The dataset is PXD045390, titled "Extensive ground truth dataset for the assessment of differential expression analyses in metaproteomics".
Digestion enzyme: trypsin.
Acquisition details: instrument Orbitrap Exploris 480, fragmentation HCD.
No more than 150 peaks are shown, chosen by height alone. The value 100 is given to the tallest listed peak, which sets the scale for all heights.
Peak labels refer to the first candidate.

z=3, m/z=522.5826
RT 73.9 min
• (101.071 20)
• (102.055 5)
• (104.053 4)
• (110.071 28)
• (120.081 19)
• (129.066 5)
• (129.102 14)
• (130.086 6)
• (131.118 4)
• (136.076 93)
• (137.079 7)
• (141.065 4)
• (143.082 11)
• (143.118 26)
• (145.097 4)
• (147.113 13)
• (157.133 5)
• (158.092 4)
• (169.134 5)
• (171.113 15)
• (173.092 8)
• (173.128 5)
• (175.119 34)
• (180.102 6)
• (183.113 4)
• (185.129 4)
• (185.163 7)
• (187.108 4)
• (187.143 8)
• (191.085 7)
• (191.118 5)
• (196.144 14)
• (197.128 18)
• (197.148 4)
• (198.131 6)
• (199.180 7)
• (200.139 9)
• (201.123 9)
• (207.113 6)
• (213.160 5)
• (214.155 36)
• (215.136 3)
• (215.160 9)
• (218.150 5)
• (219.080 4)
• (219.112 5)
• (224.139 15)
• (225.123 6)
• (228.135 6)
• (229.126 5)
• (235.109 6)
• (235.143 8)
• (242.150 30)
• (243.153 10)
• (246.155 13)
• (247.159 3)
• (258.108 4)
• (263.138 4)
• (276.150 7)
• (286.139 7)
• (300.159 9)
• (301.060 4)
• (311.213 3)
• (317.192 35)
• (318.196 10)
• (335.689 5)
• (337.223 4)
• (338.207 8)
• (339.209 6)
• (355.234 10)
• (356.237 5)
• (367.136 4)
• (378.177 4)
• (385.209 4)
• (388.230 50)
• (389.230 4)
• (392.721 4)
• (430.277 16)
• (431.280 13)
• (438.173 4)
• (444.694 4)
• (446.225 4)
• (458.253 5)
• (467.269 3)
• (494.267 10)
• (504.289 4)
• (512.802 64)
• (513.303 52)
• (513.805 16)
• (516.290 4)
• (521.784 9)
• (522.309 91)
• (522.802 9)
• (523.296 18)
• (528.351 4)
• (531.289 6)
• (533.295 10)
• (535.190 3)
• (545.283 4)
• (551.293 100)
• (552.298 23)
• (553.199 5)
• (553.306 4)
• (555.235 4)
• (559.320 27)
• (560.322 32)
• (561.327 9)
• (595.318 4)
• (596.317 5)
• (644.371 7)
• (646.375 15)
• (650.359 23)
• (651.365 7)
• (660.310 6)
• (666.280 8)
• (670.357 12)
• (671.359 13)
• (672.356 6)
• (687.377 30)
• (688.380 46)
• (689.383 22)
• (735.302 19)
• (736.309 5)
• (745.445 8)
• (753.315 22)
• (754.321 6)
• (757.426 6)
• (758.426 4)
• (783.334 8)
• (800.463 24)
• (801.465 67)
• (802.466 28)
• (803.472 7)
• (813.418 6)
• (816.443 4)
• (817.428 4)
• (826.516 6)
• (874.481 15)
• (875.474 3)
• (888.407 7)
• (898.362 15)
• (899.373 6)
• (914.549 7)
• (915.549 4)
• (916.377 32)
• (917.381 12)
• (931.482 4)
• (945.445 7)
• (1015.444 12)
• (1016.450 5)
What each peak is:
- 175.119: y1
- 246.155: y2
- 317.192: y3
- 388.230: y4
- 551.293: y5
- 276.150: y5^2
- 650.359: y6
- 813.418: y7
- 446.225: y12^3
- 367.136: b4
- 438.173: b5
- 553.199: b6
- 666.280: b7
- 753.315: b8
- 916.377: b9
- 1015.444: b10
- 158.092: y1-NH3
- 229.126: y2-NH3
- 535.190: b6-H2O
- 735.302: b8-H2O
- 898.362: b9-H2O
- 110.071: Imm-H
- 136.076: Imm-Y
- 137.079: Imm-Y isotope
- 247.159: y2 isotope
- 318.196: y3 isotope
- 389.230: y4 isotope
- 552.298: y5 isotope
- 553.306: y5 2nd isotope
- 651.365: y6 isotope
- 736.309: b8-H2O isotope
- 754.321: b8 isotope
- 899.373: b9-H2O isotope
- 917.381: b9 isotope
- 1016.450: b10 isotope
Plausible peptides:
1. GDGHADLSYVYAAAR	very high
Modified residues: none
Formula: C68H100N20O23
Error: -0.7 ppm
Matched intensity: 32%
Order taken from the database: G1-G3
Likely co-fragmented peptide: GIEVITVDAK, 2+, precursor 522.80. Ions: y1 147.113, b2 171.113, y2 218.150, y5 533.295, y6 646.375, y7 745.445, y8 874.481